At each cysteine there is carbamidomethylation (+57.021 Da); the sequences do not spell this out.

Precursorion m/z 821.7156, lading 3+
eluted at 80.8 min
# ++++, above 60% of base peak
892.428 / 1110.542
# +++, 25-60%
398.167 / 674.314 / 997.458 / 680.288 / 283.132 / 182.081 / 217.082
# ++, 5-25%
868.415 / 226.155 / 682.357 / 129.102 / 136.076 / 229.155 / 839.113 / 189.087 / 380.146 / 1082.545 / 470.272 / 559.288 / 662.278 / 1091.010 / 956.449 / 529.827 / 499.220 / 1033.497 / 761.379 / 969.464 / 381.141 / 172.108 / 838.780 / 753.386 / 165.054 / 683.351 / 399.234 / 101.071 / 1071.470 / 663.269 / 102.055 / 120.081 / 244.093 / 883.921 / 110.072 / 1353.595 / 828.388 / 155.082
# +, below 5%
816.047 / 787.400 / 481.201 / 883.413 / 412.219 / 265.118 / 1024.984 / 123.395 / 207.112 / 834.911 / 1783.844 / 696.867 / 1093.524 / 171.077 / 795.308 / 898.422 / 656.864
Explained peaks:
182.081 → y1
283.132 → y2
680.288 → y6
795.308 → y7
1353.595 → y12
399.234 → b3
470.272 → b4
682.357 → b6
753.386 → b7
868.415 → b8
997.458 → b9
1110.542 → b10
761.379 → b14++
834.911 → b15++
1783.844 → b16
892.428 → b16++
969.464 → b18++
1033.497 → b19++
1091.010 → b20++
265.118 → y2-H2O
380.146 → y3-H2O
662.278 → y6-H2O
1093.524 → b10-NH3
883.921 → b16-NH3++
1024.984 → b19-NH3++
1082.545 → a10
816.047 → precursor-NH3+++
155.082 → int. PG
189.087 → int. DT-CO
217.082 → int. DT
226.155 → int. PK
244.093 → int. QD
398.167 → int. DPGQ
412.219 → int. PKGE
559.288 → int. PKGEF
674.314 → int. PKGEFD
101.071 → imm Q
102.055 → imm E
120.081 → imm F
136.076 → imm Y
Candidate: RLEAPDADELPKGEFDPGQDTY
Chance of being right: 99%
Mods: none
Calculated monoisotopic mass: 2462.1238 Da
Intensity explained: 80%
Taxon: Homo sapiens
Order not fixed by the main ion series: R1-E3, P5-D6, P11-E14, P17-G18

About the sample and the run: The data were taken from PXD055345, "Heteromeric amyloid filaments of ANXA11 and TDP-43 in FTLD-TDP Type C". The sample derives from Homo sapiens. Recorded for this sample: material: prefrontal cortex, sarkosyl-insoluble filament extract; clinical group: FTLD-TDP type C; extract: sarkosyl-insoluble, chymotrypsin digest; fraction: 3. The proteins were cleaved with chymotrypsin. Acquisition: HCD on Q Exactive Plus.